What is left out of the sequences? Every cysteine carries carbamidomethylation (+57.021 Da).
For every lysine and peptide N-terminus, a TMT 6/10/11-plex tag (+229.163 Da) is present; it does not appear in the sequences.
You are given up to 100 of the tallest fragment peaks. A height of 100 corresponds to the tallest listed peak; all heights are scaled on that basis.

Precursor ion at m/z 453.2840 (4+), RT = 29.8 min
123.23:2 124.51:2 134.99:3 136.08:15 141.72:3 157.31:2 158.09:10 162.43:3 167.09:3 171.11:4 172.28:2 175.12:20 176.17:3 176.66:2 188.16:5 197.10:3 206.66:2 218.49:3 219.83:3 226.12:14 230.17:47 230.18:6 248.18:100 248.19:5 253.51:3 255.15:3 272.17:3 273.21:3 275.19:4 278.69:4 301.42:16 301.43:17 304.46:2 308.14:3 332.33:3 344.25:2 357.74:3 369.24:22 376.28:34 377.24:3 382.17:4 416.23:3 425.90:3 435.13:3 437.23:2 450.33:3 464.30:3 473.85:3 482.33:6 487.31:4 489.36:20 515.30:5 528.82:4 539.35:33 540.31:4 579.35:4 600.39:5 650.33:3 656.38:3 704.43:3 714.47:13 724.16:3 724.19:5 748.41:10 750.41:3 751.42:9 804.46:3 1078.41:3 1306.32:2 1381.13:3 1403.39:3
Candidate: RLGPTEGRPQLK
Certainty: 0.99
Modified residues: only the fixed ones
Chemical formula: C74[13C]8H142N22[15N]2O21
Precursor error: +4.3 ppm
Cleavages seen: 8 of 11
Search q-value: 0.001
Protein match: Small ribosomal subunit protein uS12m (Mrps12, O35680)
Location: 48-59
Protein's organism: Mus musculus
Measured neutral mass: 1809.107 Da
Order not shown by the fragments: R1-L2, G7-R8, P9-Q10
Annotation:
- tag ion, 230.17
- y(1)+, 376.28
- b(3)-NH3+, 539.35
- y(2)+, 489.36
- y(4)+, 714.47
- b(2)-NH3+, 482.33
- y(3)-NH3+, 600.39
- y(8)++, 579.35
- y(7)++, 528.82
- b(8)-NH3++, 540.31
- b(3)++, 278.69
- y(6)++, 464.30
- y(4)++, 357.74
- y(10)++, 656.38

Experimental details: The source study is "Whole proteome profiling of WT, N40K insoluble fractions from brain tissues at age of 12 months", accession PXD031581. Biological source: Mus musculus. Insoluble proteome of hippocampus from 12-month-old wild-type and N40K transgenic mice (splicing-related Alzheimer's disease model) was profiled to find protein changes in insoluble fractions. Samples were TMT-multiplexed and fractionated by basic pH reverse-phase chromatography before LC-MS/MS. Experimental condition: run type: fraction series; material: hippocampus; time: 12 months of age; extract: RIPA-insoluble fraction (8 M urea, 2% SDS); tmt mix: wild type and N40K transgenic; fraction: 15. The digesting enzyme was trypsin. Mass spectrometer Q Exactive HF, fragmentation HCD.